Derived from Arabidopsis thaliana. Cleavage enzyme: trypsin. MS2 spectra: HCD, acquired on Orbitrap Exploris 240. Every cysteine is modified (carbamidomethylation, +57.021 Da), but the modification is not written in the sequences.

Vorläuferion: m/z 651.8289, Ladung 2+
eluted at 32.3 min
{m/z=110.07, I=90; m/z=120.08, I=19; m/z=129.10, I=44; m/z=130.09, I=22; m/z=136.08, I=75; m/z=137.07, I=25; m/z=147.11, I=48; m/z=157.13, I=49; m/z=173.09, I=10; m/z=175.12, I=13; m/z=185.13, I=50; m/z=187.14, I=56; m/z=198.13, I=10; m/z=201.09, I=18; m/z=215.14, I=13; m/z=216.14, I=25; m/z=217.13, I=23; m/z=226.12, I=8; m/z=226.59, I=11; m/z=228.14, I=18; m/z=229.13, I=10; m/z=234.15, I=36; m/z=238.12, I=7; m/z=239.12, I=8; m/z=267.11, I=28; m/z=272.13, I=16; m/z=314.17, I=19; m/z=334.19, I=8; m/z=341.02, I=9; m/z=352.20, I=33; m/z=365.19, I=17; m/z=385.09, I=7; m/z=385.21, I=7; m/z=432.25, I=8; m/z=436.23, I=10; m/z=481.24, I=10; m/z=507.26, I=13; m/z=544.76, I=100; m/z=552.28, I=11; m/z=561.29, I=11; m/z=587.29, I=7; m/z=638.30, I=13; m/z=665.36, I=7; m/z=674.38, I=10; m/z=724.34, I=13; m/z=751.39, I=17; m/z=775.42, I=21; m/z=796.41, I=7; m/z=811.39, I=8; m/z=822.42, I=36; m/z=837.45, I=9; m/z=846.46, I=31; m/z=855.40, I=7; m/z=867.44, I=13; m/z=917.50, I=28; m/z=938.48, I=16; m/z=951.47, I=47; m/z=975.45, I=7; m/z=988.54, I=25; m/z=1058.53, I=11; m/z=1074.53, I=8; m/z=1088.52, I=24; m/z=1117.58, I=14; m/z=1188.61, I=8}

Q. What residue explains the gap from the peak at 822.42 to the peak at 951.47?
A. The separation is 129.05, consistent with glutamate (E) at residue mass 129.04.

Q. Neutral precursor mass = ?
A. 1301.643 Da, calculated as (m/z − 1.00728) × 2.

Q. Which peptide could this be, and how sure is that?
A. {"TIHEALMAAMSK": 0.99}

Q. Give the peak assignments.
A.
ion	m/z
imm(H)	110.07
y1-H2O+	129.10
y1-NH3+	130.09
y1+	147.11
int(AL-CO)	157.13
int(EA-CO)	173.09
int(AL)	185.13
a2+	187.14
int(EA)	201.09
b2+	215.14
y2-H2O+	216.14
y2+	234.15
int(HE-CO)	239.12
int(HE)	267.11
int(EAL)	314.17
b3-H2O+	334.19
b3+	352.20
y3+	365.19
y4+	436.23
b4+	481.24
y5+	507.26
y10++	544.76
b5+	552.28
y6+	638.30
b6+	665.36
y7+	751.39
b7+	796.41
y8+	822.42
b8+	867.44
b9+	938.48
y9+	951.47
y10+	1088.52

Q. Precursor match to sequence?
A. Calc. m/z 651.8309, error -3.0 ppm.

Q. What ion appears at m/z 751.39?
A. For m/z 751.39, the assignment is y7+: the last 7 residues (LMAAMSK), charge 1+.

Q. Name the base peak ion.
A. m/z 544.76, ion y10++, the last 10 residues (HEALMAAMSK), charge 2+.

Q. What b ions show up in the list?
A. b2, b3, b4, b5, b6, b7, b8 and b9.